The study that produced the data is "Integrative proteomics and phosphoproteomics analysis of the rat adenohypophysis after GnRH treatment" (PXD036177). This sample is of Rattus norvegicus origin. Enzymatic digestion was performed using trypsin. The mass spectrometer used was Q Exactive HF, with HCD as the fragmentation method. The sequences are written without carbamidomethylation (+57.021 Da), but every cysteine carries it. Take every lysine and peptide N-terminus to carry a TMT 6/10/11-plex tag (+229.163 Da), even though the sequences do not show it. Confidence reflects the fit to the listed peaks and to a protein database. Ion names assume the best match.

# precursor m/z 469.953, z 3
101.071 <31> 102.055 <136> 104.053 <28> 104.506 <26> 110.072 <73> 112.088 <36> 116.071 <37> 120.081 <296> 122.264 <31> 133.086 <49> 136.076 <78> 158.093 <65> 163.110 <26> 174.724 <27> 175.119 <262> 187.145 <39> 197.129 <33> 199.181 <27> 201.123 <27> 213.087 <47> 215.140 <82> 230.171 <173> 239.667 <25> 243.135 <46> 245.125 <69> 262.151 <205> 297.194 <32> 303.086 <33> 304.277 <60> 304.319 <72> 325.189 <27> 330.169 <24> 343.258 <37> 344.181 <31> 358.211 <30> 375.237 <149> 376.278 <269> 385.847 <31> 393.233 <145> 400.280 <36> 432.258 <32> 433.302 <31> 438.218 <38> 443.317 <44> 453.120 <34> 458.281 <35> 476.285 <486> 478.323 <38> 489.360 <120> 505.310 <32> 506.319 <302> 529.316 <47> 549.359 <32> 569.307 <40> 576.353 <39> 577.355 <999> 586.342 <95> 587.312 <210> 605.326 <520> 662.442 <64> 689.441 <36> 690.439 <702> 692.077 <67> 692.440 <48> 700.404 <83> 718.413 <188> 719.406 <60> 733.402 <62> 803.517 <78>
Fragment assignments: 175.12: y1 +R, 262.15: y2 +S, 375.24: y3 +L, 476.29: y4 +T, 605.33: y5 +E, 718.41: y6 +L, 393.23: b1 +Y, 506.32: b2 +L, 577.36: b3 +A, 690.44: b4 +L, 803.52: b5 +L, 158.09: y1-NH3, 245.13: y2-NH3, 358.21: y3-NH3, 587.31: y5-H2O, 700.40: y6-H2O, 478.32: a2, 549.36: a3, 662.44: a4, 187.15: int(TL-CO), 197.13: int(TL-H2O), 201.12: int(LS), 215.14: int(TL), 243.14: int(LE), 344.18: int(LET), 102.06: imm E, 112.09: imm R-NH3, 136.08: imm Y, 230.17: intact tag
ID: YLALLETLSR, probability 0.99
Modified residues: only the fixed ones
Elemental formula: C62[13C]4H111N14[15N]O18
Matched intensity: 71%
Backbone bonds with an ion: 9 of 9
Protein match: Solute carrier family 12 member 9 (Slc12a9, Q66HR0)
Position in protein: 886-895
Protein's organism: Rattus norvegicus
Precursor neutral mass: 1406.837 Da
Order taken from the database: none